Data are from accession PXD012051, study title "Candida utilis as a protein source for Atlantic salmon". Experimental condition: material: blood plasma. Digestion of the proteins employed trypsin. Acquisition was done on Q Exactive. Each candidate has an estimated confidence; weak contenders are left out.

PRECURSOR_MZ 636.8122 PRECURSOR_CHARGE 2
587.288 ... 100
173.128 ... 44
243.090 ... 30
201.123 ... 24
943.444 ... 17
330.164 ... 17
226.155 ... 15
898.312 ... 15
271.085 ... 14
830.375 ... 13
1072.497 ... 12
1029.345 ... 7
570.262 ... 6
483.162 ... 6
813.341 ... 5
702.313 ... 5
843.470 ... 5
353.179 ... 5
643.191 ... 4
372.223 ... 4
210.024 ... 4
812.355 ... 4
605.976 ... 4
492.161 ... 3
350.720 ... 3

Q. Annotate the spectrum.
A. 587.288 [y5] | 702.313 [y6] | 830.375 [y7] | 1072.497 [y9] | 201.123 [b2] | 330.164 [b3] | 570.262 [y5-NH3] | 812.355 [y7-H2O] | 813.341 [y7-NH3] | 173.128 [a2]

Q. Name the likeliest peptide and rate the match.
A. TVELQDPNSNR
Match confidence: 0.99

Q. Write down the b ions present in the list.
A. b2 and b3.

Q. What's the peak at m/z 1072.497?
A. The ion y9 accounts for m/z 1072.497: the last 9 residues (ELQDPNSNR), charge 1+.

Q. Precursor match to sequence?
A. Error -0.6 ppm vs. calculated m/z 636.8126.

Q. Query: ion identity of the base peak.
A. m/z 587.288 is labelled y5, which refers to the last 5 residues (PNSNR), charge 1+.